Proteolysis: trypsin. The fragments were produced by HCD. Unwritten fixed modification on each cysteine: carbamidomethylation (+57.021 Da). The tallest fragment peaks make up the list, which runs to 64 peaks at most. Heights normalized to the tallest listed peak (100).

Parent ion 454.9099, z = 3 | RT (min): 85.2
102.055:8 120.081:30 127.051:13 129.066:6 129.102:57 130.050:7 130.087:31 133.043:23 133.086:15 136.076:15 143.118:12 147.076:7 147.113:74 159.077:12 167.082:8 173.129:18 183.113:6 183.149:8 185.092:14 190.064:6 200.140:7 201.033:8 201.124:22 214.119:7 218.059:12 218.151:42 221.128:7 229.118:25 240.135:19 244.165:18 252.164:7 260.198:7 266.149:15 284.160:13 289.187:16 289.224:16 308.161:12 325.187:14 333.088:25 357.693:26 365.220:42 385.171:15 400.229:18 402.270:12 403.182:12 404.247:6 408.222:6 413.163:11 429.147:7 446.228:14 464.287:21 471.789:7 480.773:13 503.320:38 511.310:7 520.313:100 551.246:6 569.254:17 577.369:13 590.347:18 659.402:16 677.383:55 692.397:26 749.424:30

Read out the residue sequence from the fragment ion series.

With m/z 454.9099 and charge 3+, the precursor has a neutral mass of 1361.708 Da.

The y-ion series, read from the C-terminus, with a start of 19.018 (water plus a proton):
y1 147.113: +128.095 = K
y2 218.151: +71.038 = A
y3 289.187: +71.036 = A
y4 402.270: +113.083 = L/I
y5 503.320: +101.050 = T
y6 590.347: +87.027 = S
y7 677.383: +87.036 = S
From the end of the y ladder to the whole peptide (MH+): 685.33 = a stretch that the mass alone does not identify

b series read N-terminus first; origin at a proton (1.007):
b2 229.118: +228.111 = a gap that fits D + L/I, or E + V, or M + P (order open)
b4 403.182: +174.064 = possibly S + S

Joining the ladders at b 403.182 and y 677.383: 283.16 = a stretch that the mass alone does not identify

So far the sequence reads [gap 228.111][gap 174.064][gap 283.16]SSTLAAK, with masses in place of the unread parts. Each L may be isoleucine.

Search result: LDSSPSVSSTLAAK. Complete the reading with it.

LD weighs 228.111, for the gap of 228.111.
SS weighs 174.064, for the gap of 174.064.
PSV weighs 283.153, for the gap of 283.16.
Calculated mass 1361.704 Da; observed 1361.708 Da.

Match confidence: very high
Fragment annotation:
- y(1), 147.113
- y(1)-H2O, 129.102
- y(7), 677.383
- y(2), 218.151
- y(5), 503.320
- y(1)-NH3, 130.087
- b(2), 229.118
- a(2), 201.124
- y(6), 590.347
- b(6)-H2O, 569.254
- y(3), 289.187
- internal-PSV-H2O, 266.149
- b(4)-H2O, 385.171
- internal-PSV, 284.160
- y(10)++, 480.773
- y(4), 402.270
- b(4), 403.182
- y(5)++, 252.164
- y(2)-H2O, 200.140